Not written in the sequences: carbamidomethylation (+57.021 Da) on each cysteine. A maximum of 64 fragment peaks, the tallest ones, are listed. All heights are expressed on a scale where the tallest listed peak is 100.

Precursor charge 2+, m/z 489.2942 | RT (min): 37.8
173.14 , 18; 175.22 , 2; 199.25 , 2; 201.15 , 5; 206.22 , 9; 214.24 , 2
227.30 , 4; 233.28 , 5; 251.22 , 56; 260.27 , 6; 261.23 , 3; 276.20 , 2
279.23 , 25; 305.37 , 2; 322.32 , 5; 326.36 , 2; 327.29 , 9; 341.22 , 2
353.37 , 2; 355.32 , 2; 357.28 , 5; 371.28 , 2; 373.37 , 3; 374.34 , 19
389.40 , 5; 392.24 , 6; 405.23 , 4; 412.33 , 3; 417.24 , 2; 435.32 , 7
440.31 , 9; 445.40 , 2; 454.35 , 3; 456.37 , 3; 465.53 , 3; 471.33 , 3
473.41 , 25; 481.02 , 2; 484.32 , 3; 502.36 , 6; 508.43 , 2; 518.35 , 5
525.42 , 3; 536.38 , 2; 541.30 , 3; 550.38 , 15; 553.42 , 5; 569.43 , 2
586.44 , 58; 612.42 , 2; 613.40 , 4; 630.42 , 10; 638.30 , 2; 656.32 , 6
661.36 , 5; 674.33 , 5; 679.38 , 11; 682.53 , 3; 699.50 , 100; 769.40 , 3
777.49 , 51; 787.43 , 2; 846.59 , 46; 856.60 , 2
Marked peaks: 260.27 is y2, 374.34 is y3, 473.41 is y4, 586.44 is y5, 699.50 is y6, 846.59 is y7, 279.23 is b2, 392.24 is b3, 357.28 is y3-NH3, 456.37 is y4-NH3, 569.43 is y5-NH3, 682.53 is y6-NH3, 251.22 is a2
Rank 1: MFILVNLK (prob. 98%)
Modified residues: none
Error: -4.2 ppm
Share of listed intensity explained: 57%
Backbone bonds with an ion: 6 of 7
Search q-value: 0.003
Precursor neutral mass: 976.574 Da

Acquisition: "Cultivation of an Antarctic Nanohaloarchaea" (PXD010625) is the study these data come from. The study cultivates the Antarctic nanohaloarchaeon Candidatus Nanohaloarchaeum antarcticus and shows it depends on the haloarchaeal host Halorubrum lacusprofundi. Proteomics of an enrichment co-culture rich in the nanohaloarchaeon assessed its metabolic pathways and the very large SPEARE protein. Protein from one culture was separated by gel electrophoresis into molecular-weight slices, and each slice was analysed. The sample: run type: fraction series; organism: Candidatus Nanohaloarchaeum antarcticus with Halorubrum lacusprofundi (enrichment co-culture); material: cells (whole cell protein extract); extract: SDS-PAGE gel slice, in-gel trypsin digest; fraction: gel slice below 52 kDa. Protease: trypsin. Measured on Orbitrap Fusion Lumos. The fragment scans are low resolution (about ±0.5 m/z).